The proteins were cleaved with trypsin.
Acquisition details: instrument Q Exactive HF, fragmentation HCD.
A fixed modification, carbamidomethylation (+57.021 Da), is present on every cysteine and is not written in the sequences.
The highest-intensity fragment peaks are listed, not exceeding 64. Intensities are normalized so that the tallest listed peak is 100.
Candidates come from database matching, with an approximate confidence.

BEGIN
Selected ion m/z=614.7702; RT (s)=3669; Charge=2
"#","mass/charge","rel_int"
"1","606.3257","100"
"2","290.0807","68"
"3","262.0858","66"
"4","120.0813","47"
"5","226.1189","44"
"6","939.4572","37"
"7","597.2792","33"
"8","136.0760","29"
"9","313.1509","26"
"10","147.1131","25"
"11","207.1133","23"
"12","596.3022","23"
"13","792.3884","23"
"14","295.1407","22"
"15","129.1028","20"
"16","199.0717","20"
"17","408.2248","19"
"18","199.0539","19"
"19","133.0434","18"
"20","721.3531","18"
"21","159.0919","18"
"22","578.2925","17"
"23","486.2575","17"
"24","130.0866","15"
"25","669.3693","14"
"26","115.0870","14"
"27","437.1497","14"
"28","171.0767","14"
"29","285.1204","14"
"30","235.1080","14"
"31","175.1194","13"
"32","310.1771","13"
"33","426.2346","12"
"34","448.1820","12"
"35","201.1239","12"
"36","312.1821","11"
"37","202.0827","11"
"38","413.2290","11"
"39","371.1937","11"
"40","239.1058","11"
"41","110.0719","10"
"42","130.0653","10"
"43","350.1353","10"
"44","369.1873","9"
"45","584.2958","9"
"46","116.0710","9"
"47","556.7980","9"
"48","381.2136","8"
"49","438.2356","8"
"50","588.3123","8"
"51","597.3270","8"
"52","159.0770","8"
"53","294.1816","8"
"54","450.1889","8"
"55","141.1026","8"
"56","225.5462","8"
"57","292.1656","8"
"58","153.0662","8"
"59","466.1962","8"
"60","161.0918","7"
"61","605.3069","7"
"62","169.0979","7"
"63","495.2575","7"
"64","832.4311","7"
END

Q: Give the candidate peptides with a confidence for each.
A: {"CEFADPAGSFK": "99%"}

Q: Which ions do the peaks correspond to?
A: imm. F (120.0813); y1-H2O+ (129.1028); y1-NH3+ (130.0866); a1+ (133.0434); internal-PA-CO (141.1026); y1+ (147.1131); internal-PA (169.0979); internal-SF-CO (207.1133); internal-PAG (226.1189); internal-SF (235.1080); a2+ (262.0858); b2+ (290.0807); y2+ (294.1816); internal-PAGS (313.1509); y3+ (381.2136); b3+ (437.1497); y4+ (438.2356); y6-H2O+ (588.3123); y6+ (606.3257); y7+ (721.3531); y8+ (792.3884); y9+ (939.4572)

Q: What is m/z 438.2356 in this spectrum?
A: m/z 438.2356 is assigned as y4+, that is, the last 4 residues (GSFK), charge 1+.

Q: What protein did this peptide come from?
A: Uncharacterized protein At2g46100 (O82358, Arabidopsis thaliana), residues 132 to 142; the same sequence is also encoded elsewhere (other genes: 1).

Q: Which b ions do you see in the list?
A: b2 and b3.

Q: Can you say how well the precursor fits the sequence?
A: +2.3 ppm, based on a calculated m/z of 614.7688.